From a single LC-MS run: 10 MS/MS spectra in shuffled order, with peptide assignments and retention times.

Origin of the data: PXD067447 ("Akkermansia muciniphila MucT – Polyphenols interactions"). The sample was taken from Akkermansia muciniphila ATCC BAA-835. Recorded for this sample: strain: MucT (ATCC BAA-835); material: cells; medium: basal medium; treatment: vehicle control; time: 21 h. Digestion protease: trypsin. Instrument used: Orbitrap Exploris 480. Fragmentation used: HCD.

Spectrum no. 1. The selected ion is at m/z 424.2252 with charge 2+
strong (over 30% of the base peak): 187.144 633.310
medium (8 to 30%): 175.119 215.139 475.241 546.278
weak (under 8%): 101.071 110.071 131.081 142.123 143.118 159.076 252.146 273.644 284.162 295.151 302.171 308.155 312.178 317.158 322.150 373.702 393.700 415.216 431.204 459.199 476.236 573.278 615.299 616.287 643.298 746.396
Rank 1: TLSAYHR
Reliability: 99%
Peak identities:
175.119 → y(1) +R
312.178 → y(2) +H
475.241 → y(3) +Y
546.278 → y(4) +A
273.644 → y(4)^2+
633.310 → y(5) +S
317.158 → y(5)^2+
746.396 → y(6) +L
373.702 → y(6)^2+
215.139 → b(2) +TL
302.171 → b(3) +S
295.151 → y(2)-NH3
615.299 → y(5)-H2O
616.287 → y(5)-NH3
308.155 → y(5)-H2O^2+
284.162 → b(3)-H2O
187.144 → a(2)
415.216 → p-H2O^2+
131.081 → internal-SA-CO
159.076 → internal-SA
459.199 → internal-SAYH
110.071 → imm. H
Retention time: 9.2 min

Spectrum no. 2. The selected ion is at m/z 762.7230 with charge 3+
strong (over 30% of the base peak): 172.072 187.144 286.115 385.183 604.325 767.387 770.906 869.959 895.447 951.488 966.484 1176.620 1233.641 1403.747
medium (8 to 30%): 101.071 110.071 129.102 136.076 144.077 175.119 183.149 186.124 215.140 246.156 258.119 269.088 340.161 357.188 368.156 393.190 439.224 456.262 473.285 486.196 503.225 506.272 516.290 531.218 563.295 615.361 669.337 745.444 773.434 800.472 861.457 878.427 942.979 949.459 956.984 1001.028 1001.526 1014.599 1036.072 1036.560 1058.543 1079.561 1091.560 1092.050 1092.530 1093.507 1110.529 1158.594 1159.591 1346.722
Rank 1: NGNVYPTHGLGPIAQYMNLAR
Reliability: 99%
Peak identities:
175.119 → y(1) +R
246.156 → y(2) +A
473.285 → y(4) +NL
604.325 → y(5) +M
767.387 → y(6) +Y
895.447 → y(7) +Q
966.484 → y(8) +A
1079.561 → y(9) +I
1176.620 → y(10) +P
1233.641 → y(11) +G
1346.722 → y(12) +L
1403.747 → y(13) +G
770.906 → y(14)^2+ +H
869.959 → y(16)^2+ +PT
951.488 → y(17)^2+ +Y
1001.028 → y(18)^2+ +V
172.072 → b(2) +NG
286.115 → b(3) +N
385.183 → b(4) +V
1110.529 → b(11)
456.262 → y(4)-NH3
878.427 → y(7)-NH3
949.459 → y(8)-NH3
1159.591 → y(10)-NH3
942.979 → y(17)-NH3^2+
269.088 → b(3)-NH3
368.156 → b(4)-NH3
531.218 → b(5)-NH3
1092.530 → b(11)-H2O
1093.507 → b(11)-NH3
144.077 → a(2)
258.119 → a(3)
357.188 → a(4)
393.190 → internal-PTHG
506.272 → internal-PTHGL
563.295 → internal-PTHGLG
101.071 → imm. Q
110.071 → imm. H
136.076 → imm. Y
1001.526 → y(18)^2+ iso1
Likely co-fragmented peptide: TILFRVPWIDDQGKVQVNR/3 at m/z 762.09, with b(2) 215.140, y(4) 516.290, y(5) 615.361, y(7) 800.472, y(10) 1158.594
Retention time: 37.1 min

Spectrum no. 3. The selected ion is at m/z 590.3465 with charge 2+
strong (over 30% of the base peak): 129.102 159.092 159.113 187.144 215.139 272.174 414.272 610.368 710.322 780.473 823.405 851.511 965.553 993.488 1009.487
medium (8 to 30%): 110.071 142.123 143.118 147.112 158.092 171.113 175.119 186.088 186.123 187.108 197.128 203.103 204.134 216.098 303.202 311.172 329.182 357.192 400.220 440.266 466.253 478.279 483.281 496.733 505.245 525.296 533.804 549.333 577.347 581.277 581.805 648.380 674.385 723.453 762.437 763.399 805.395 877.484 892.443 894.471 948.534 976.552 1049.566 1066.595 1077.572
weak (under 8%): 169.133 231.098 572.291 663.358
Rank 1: LTNAGLGLHVGK
Reliability: 99%
Peak identities:
147.112 → y(1) +K
204.134 → y(2) +G
303.202 → y(3) +V
440.266 → y(4) +H
610.368 → y(6) +GL
723.453 → y(7) +L
780.473 → y(8) +G
851.511 → y(9) +A
965.553 → y(10) +N
483.281 → y(10)^2+
1066.595 → y(11) +T
533.804 → y(11)^2+
215.139 → b(2) +LT
329.182 → b(3) +N
400.220 → b(4) +A
877.484 → b(9)
976.552 → b(10) +V
129.102 → y(1)-H2O
186.123 → y(2)-H2O
187.108 → y(2)-NH3
948.534 → y(10)-NH3
1049.566 → y(11)-NH3
525.296 → y(11)-NH3^2+
197.128 → b(2)-H2O
311.172 → b(3)-H2O
187.144 → a(2)
143.118 → internal-GL-CO
158.092 → internal-NA-CO
171.113 → internal-GL
186.088 → internal-NA
216.098 → internal-TN
110.071 → imm. H
Retention time: 19.6 min

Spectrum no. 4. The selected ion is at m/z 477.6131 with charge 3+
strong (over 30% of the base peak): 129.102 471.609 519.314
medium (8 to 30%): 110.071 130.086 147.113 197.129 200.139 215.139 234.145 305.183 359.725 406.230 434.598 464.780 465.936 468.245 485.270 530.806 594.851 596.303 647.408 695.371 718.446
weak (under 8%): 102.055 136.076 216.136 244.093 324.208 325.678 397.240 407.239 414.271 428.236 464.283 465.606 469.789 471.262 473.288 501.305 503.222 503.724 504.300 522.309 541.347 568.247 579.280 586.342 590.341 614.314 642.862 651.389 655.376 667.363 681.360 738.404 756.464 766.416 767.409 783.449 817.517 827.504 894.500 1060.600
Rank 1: ELKDQVAKLTASK
Reliability: 99%
Peak identities:
147.113 → y(1) +K
234.145 → y(2) +S
305.183 → y(3) +A
406.230 → y(4) +T
519.314 → y(5) +L
647.408 → y(6) +K
324.208 → y(6)^2+
718.446 → y(7) +A
359.725 → y(7)^2+
817.517 → y(8) +V
473.288 → y(9)^2+ +Q
1060.600 → y(10) +D
530.806 → y(10)^2+
594.851 → y(11)^2+ +K
651.389 → y(12)^2+ +L
434.598 → y(12)^3+
614.314 → b(5)
642.862 → b(12)^2+
129.102 → y(1)-H2O
130.086 → y(1)-NH3
216.136 → y(2)-H2O
501.305 → y(5)-H2O
464.283 → y(9)-H2O^2+
464.780 → y(9)-NH3^2+
586.342 → y(11)-NH3^2+
468.245 → b(4)-H2O
596.303 → b(5)-H2O
695.371 → b(6)-H2O
766.416 → b(7)-H2O
894.500 → b(8)-H2O
504.300 → b(9)-H2O^2+
590.341 → b(11)-H2O^2+
102.055 → a(1)
215.139 → a(2)
471.609 → p-H2O^3+
200.139 → internal-AK
244.093 → internal-DQ
414.271 → internal-AKLT
485.270 → internal-LKDQ
Retention time: 19.0 min

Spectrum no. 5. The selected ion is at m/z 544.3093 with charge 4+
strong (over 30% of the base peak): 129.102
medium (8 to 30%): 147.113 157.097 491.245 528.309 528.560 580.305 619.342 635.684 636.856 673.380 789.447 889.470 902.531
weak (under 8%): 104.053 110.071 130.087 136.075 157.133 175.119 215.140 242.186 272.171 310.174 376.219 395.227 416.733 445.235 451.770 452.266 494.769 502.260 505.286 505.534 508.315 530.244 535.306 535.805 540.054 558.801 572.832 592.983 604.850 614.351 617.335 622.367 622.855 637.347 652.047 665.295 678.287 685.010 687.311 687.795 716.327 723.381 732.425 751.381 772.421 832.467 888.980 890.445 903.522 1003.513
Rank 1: GVIKKM(ox)EEVEIIGIKDTQK
Reliability: 99%
Peak identities:
147.113 → y(1) +K
376.219 → y(3) +TQ
491.245 → y(4) +D
619.342 → y(5) +K
310.174 → y(5)^2+
732.425 → y(6) +I
789.447 → y(7) +G
395.227 → y(7)^2+
902.531 → y(8) +I
451.770 → y(8)^2+
508.315 → y(9)^2+ +I
572.832 → y(10)^2+ +E
622.367 → y(11)^2+ +V
888.980 → y(15)^2+
592.983 → y(15)^3+
635.684 → y(16)^3+ +K
673.380 → y(17)^3+ +I
505.286 → y(17)^4+
157.097 → b(2) +GV
580.305 → b(10)^2+
130.087 → y(1)-NH3
772.421 → y(7)-NH3
129.102 → a(2)
242.186 → a(3)
528.309 → p-CH4SO^4+
540.054 → p-NH3^4+
104.053 → imm. M
505.534 → y(17)^4+ iso1
528.560 → p-CH4SO^4+ iso1
Retention time: 19.7 min

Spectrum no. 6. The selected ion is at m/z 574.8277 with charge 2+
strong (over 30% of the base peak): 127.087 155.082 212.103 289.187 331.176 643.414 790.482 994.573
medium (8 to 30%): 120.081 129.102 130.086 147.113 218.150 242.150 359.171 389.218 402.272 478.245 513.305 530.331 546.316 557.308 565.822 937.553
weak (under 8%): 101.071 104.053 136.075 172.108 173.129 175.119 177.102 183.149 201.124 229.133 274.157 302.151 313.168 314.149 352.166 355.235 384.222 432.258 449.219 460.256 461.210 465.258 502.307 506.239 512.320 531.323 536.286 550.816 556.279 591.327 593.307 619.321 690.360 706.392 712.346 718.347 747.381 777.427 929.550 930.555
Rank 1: GPGFFLQIAAK
Reliability: 99%
Peak identities:
147.113 → y(1) +K
218.150 → y(2) +A
289.187 → y(3) +A
402.272 → y(4) +I
530.331 → y(5) +Q
643.414 → y(6) +L
790.482 → y(7) +F
937.553 → y(8) +F
994.573 → y(9) +G
546.316 → y(10)^2+ +P
155.082 → b(2) +GP
212.103 → b(3) +G
359.171 → b(4) +F
506.239 → b(5) +F
619.321 → b(6) +L
747.381 → b(7) +Q
129.102 → y(1)-H2O
130.086 → y(1)-NH3
201.124 → y(2)-NH3
513.305 → y(5)-NH3
127.087 → a(2)
331.176 → a(4)
478.245 → a(5)
591.327 → a(6)
565.822 → p-H2O^2+
242.150 → internal-LQ
302.151 → internal-PGF
352.166 → internal-GFF
355.235 → internal-LQI
384.222 → internal-QIAA
389.218 → internal-FLQ
449.219 → internal-PGFF
536.286 → internal-FFLQ
690.360 → internal-PGFFLQ
101.071 → imm. Q
120.081 → imm. F
Retention time: 37.4 min

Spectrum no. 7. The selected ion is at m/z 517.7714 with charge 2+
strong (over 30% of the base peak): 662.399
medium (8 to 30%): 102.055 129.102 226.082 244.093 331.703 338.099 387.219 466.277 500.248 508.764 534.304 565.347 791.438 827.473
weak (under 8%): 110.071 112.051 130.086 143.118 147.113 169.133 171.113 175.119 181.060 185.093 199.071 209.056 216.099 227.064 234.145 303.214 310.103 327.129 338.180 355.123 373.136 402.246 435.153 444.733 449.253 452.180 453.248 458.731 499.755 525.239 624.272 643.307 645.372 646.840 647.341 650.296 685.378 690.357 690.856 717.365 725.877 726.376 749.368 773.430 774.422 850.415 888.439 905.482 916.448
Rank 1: ENEPVYRK
Reliability: 90%
Peak identities:
147.113 → y(1) +K
303.214 → y(2) +R
466.277 → y(3) +Y
565.347 → y(4) +V
662.399 → y(5) +P
331.703 → y(5)^2+
791.438 → y(6) +E
905.482 → y(7) +N
453.248 → y(7)^2+
244.093 → b(2) +EN
373.136 → b(3) +E
129.102 → y(1)-H2O
130.086 → y(1)-NH3
449.253 → y(3)-NH3
645.372 → y(5)-NH3
773.430 → y(6)-H2O
774.422 → y(6)-NH3
387.219 → y(6)-H2O^2+
444.733 → y(7)-NH3^2+
226.082 → b(2)-H2O
227.064 → b(2)-NH3
355.123 → b(3)-H2O
452.180 → b(4)-H2O
102.055 → a(1)
216.099 → a(2)
508.764 → p-H2O^2+
Retention time: 8.2 min

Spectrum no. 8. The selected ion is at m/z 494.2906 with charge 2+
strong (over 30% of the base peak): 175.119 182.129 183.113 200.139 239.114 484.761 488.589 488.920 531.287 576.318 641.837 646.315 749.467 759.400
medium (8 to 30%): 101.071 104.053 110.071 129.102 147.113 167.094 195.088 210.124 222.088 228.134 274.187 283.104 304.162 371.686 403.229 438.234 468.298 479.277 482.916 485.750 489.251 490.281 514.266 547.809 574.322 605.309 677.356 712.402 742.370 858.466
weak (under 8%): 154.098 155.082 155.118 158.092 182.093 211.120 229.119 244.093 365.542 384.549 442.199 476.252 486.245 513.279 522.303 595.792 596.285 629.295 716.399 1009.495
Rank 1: THPALPPVR
Reliability: 99%
Peak identities:
175.119 → y(1) +R
274.187 → y(2) +V
468.298 → y(4) +PP
749.467 → y(7) +PAL
239.114 → b(2) +TH
158.092 → y(1)-NH3
211.120 → a(2)
110.071 → imm. H
Likely co-fragmented peptide: QVIDQVER/2 at m/z 493.77, with b(2) 228.134, y(2) 304.162, y(3) 403.229, y(4) 531.287, y(5) 646.315, y(6) 759.400, y(7) 858.466
Retention time: 13.4 min

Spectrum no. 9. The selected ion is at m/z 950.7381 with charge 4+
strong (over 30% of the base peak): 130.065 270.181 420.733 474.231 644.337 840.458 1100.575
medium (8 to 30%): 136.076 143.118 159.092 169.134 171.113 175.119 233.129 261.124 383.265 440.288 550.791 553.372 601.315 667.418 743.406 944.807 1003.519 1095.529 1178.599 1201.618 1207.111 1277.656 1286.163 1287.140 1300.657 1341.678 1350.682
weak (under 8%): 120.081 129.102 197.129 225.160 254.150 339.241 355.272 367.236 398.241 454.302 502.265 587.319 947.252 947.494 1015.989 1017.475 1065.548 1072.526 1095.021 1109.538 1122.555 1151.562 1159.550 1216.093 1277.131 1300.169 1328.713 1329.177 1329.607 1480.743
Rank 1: AVVLGLNPSAEKQMRDYLSGPEGWTPYPVGIPSDR
Reliability: 99%
Peak identities:
175.119 → y(1) +R
474.231 → y(4) +PSD
587.319 → y(5) +I
644.337 → y(6) +G
743.406 → y(7) +V
840.458 → y(8) +P
420.733 → y(8)^2+
1003.519 → y(9) +Y
502.265 → y(9)^2+
1100.575 → y(10) +P
550.791 → y(10)^2+
1201.618 → y(11) +T
601.315 → y(11)^2+
171.113 → b(2) +AV
270.181 → b(3) +V
383.265 → b(4) +L
440.288 → b(5) +G
553.372 → b(6) +L
667.418 → b(7) +N
1065.548 → b(20)^2+
1178.599 → b(22)^2+ +PE
1207.111 → b(23)^2+ +G
1350.682 → b(25)^2+ +WT
1480.743 → b(27)^2+ +PY
1095.021 → y(20)-NH3^2+
1341.678 → b(25)-H2O^2+
143.118 → a(2)
355.272 → a(4)
169.134 → internal-PV-CO
197.129 → internal-PV
233.129 → internal-PY-CO
254.150 → internal-PVG
261.124 → internal-PY
367.236 → internal-PVGI
398.241 → internal-LGLN
136.076 → imm. Y
159.092 → imm. W
1095.529 → y(20)-NH3^2+ iso1
Retention time: 42.1 min

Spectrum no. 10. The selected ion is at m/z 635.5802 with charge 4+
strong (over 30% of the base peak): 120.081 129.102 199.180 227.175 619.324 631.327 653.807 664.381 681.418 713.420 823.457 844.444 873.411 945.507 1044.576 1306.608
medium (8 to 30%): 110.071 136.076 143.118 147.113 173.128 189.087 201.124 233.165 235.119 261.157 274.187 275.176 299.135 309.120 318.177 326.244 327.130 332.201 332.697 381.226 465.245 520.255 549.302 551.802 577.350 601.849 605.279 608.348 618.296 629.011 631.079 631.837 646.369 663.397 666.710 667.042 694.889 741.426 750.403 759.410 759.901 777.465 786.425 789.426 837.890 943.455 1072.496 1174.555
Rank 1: (pyro)-QLRPVSIANGTIPHEVYSEFGGGK
Reliability: 99%
Peak identities:
147.113 → y(1) +K
261.157 → y(3) +GG
318.177 → y(4) +G
465.245 → y(5) +F
943.455 → y(9)
1072.496 → y(10) +E
605.279 → y(11)^2+ +H
1306.608 → y(12) +P
653.807 → y(12)^2+
381.226 → b(3) +(pyro)-QLR
577.350 → b(5) +PV
664.381 → b(6) +S
332.697 → b(6)^2+
777.465 → b(7) +I
129.102 → y(1)-H2O
837.890 → y(16)-NH3^2+
873.411 → y(17)-NH3^2+
646.369 → b(6)-H2O
945.507 → b(9)-NH3
551.802 → b(11)-H2O^2+
608.348 → b(12)-H2O^2+
631.079 → p-H2O^4+
631.327 → p-NH3^4+
173.128 → internal-SI-CO
201.124 → internal-SI
235.119 → internal-PH
110.071 → imm. H
120.081 → imm. F
136.076 → imm. Y
Likely co-fragmented peptide: DTSLRVPSGCTGIVMDVR/3 at m/z 635.99, with y(2) 274.187, y(4) 520.255, y(5) 619.324, y(7) 789.426, b(12) 1174.555
Retention time: 32.2 min